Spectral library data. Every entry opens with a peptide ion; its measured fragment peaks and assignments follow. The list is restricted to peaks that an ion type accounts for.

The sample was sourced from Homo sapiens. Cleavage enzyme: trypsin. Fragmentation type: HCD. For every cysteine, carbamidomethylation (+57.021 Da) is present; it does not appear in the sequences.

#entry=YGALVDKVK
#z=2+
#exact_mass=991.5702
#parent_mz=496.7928
129.066 = 35 "int GA"
129.102 = 173 "y1-H2O+"
130.087 = 74 "y1-NH3+"
136.076 = 999 "imm Y"
147.113 = 164 "y1+"
157.134 = 63 "int AL-CO"
185.129 = 55 "int AL"
185.165 = 444 "int LV-CO"
193.097 = 128 "a2+"
213.160 = 126 "int LV"
221.092 = 664 "b2+"
242.150 = 63 "int GAL"
244.130 = 70 "int DK"
246.182 = 78 "y2+"
292.130 = 507 "b3+"
341.219 = 51 "int GALV"
343.198 = 75 "int VDK"
351.232 = 63 "y6++"
374.277 = 150 "y3+"
377.219 = 105 "a4+"
386.751 = 117 "y7++"
405.214 = 73 "b4+"
415.262 = 175 "y8++"
442.267 = 71 "int VDKV"
456.283 = 27 "int LVDK"
476.288 = 38 "a5+"
487.788 = 24 "p-H2O++"
488.281 = 85 "p-NH3++"
489.304 = 278 "y4+"
504.283 = 30 "b5+"
570.362 = 41 "y5-H2O+"
588.373 = 636 "y5+"
619.312 = 29 "b6+"
701.457 = 454 "y6+"
747.406 = 31 "b7+"
772.494 = 372 "y7+"
811.505 = 27 "y8-H2O+"
829.515 = 798 "y8+"
846.474 = 67 "b8+"
How sure: confident, 99%

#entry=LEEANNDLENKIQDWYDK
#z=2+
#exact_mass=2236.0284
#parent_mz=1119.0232
159.092 = 70 "imm W"
215.139 = 153 "a2+"
243.134 = 340 "b2+"
244.130 = 38 "y2-H2O+"
262.140 = 480 "y2+"
297.120 = 38 "int EAN-H2O"
302.114 = 54 "int DW"
315.131 = 41 "int EAN"
330.131 = 56 "int EEA"
372.177 = 214 "b3+"
415.159 = 44 "int ANND"
425.204 = 632 "y3+"
443.215 = 114 "b4+"
465.178 = 57 "int DWY"
540.232 = 35 "b5-NH3+"
557.259 = 78 "b5+"
611.284 = 999 "y4+"
654.274 = 64 "b6-NH3+"
671.302 = 66 "b6+"
726.311 = 571 "y5+"
768.318 = 37 "b7-H2O+"
769.302 = 125 "b7-NH3+"
786.328 = 234 "b7+"
805.375 = 37 "b14-NH3++"
813.887 = 68 "b14++"
836.361 = 77 "y6-H2O+"
837.346 = 140 "y6-NH3+"
840.899 = 93 "y13++"
854.370 = 636 "y6+"
881.401 = 33 "b8-H2O+"
882.389 = 107 "b8-NH3+"
889.409 = 51 "y14-NH3++"
889.910 = 61 "y14-NH3++ iso1"
897.921 = 242 "y14++"
906.922 = 34 "b15++"
924.927 = 72 "y15-NH3++"
933.439 = 387 "y15++"
949.445 = 55 "y7-H2O+"
967.454 = 497 "y7+"
988.458 = 40 "b16++"
988.956 = 151 "y16-H2O++"
997.961 = 535 "y16++"
1011.433 = 97 "b9-NH3+"
1028.456 = 106 "b9+"
1037.463 = 45 "b17-NH3++"
1045.973 = 113 "b17++"
1053.974 = 64 "y17-NH3++"
1062.482 = 129 "y17++"
1095.550 = 176 "y8+"
1110.020 = 248 "p-H2O++"
1110.514 = 804 "p-NH3++"
1125.479 = 34 "b10-NH3+"
1142.499 = 54 "b10+"
1191.584 = 39 "y9-H2O+"
1209.593 = 494 "y9+"
1253.568 = 66 "b11-NH3+"
1270.596 = 126 "b11+"
1320.624 = 78 "y10-H2O+"
1338.636 = 370 "y10+"
1365.666 = 93 "b12-H2O+"
1366.657 = 133 "b12-NH3+"
1383.678 = 342 "b12+"
1434.700 = 35 "y11-NH3+"
1451.719 = 362 "y11+"
1494.712 = 60 "b13-NH3+"
1511.737 = 230 "b13+"
1548.749 = 40 "y12-H2O+"
1566.746 = 247 "y12+"
1609.741 = 103 "b14-NH3+"
1626.763 = 461 "b14+"
1663.769 = 57 "y13-NH3+"
1680.791 = 178 "y13+"
1777.813 = 71 "y14-NH3+"
1794.833 = 154 "y14+"
1812.842 = 105 "b15+"
1865.872 = 56 "y15+"
1975.902 = 77 "b16+"
How sure: confident, 99%

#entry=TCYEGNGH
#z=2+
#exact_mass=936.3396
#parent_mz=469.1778
102.055 = 21 "imm E"
110.072 = 172 "imm H"
133.043 = 51 "imm C(cam)"
136.076 = 242 "imm Y"
156.077 = 436 "y1+"
195.088 = 23 "y2-H2O+"
213.099 = 270 "y2+"
234.091 = 263 "a2+"
244.075 = 28 "b2-H2O+"
262.086 = 574 "b2+"
265.119 = 32 "int YE-CO"
293.114 = 64 "int YE"
296.107 = 161 "int CY-CO"
310.116 = 20 "y3-NH3+"
324.102 = 48 "int CY"
327.142 = 69 "y3+"
350.135 = 16 "int YEG"
358.137 = 14 "int EGNG"
366.153 = 43 "y4-H2O+"
367.137 = 105 "y4-NH3+"
384.163 = 488 "y4+"
409.649 = 65 "y7-H2O++"
410.140 = 23 "y7-NH3++"
418.654 = 141 "y7++"
425.150 = 33 "b3+"
453.145 = 32 "int CYE"
460.173 = 16 "p-H2O++"
464.178 = 19 "int YEGN"
495.196 = 287 "y5-H2O+"
496.179 = 33 "y5-NH3+"
513.206 = 373 "y5+"
658.259 = 141 "y6-H2O+"
659.243 = 207 "y6-NH3+"
676.269 = 999 "y6+"
819.275 = 38 "y7-NH3+"
836.300 = 69 "y7+"
How sure: confident, 99%

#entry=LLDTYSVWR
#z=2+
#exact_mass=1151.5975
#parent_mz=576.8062
136.076 = 24 "imm Y"
159.092 = 21 "imm W"
175.119 = 61 "y1+"
187.108 = 12 "int SV"
189.087 = 19 "int DT-CO"
199.181 = 544 "a2+"
201.124 = 21 "int LD-CO"
217.082 = 34 "int DT"
227.176 = 186 "b2+"
229.118 = 21 "int LD"
312.156 = 14 "int LDT-H2O"
330.167 = 16 "int LDT"
342.203 = 64 "b3+"
344.172 = 25 "y2-NH3+"
361.199 = 46 "y2+"
397.204 = 13 "y6-H2O++"
443.251 = 14 "b4+"
454.717 = 14 "y7-H2O++"
460.268 = 31 "y3+"
511.258 = 14 "y8-H2O++"
547.300 = 197 "y4+"
710.363 = 202 "y5+"
811.410 = 277 "y6+"
908.426 = 110 "y7-H2O+"
926.437 = 999 "y7+"
1021.508 = 30 "y8-H2O+"
1039.521 = 158 "y8+"
How sure: confident, 99%

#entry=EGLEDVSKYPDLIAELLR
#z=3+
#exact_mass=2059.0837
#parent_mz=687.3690
169.061 = 44 "b2-H2O+"
175.119 = 120 "y1+"
187.072 = 163 "b2+"
187.108 = 38 "int VS"
213.087 = 119 "int PD"
215.139 = 65 "int LE-CO"
216.134 = 146 "int SK"
243.134 = 91 "int LE"
245.077 = 56 "int ED"
282.145 = 90 "b3-H2O+"
288.204 = 60 "y2+"
300.156 = 79 "b3+"
326.172 = 54 "int PDL"
358.162 = 48 "int LED"
361.187 = 45 "int SKY-H2O"
379.198 = 57 "int SKY"
401.288 = 112 "y3+"
411.188 = 63 "b4-H2O+"
478.267 = 42 "int VSKY"
520.312 = 94 "y9++"
526.216 = 175 "b5-H2O+"
530.331 = 275 "y4+"
601.368 = 999 "y5+"
601.844 = 37 "y10++"
625.284 = 78 "b6-H2O+"
643.296 = 35 "b6+"
665.892 = 59 "y11++"
709.407 = 113 "y12++"
712.318 = 54 "b7-H2O+"
714.452 = 417 "y6+"
758.940 = 44 "y13++"
816.456 = 160 "y14++"
827.536 = 230 "y7+"
858.425 = 45 "b8+"
871.969 = 48 "y15-H2O++"
872.467 = 59 "y15-NH3++"
880.977 = 138 "y15++"
881.478 = 182 "y15++ iso1"
942.564 = 181 "y8+"
966.029 = 40 "y17++"
1003.474 = 130 "b9-H2O+"
1021.484 = 85 "b9+"
1039.616 = 720 "y9+"
1202.679 = 263 "y10+"
1215.555 = 179 "b11-H2O+"
1233.567 = 54 "b11+"
1328.642 = 71 "b12-H2O+"
1329.641 = 73 "b12-H2O+ iso1"
1346.650 = 54 "b12+"
How sure: confident, 99%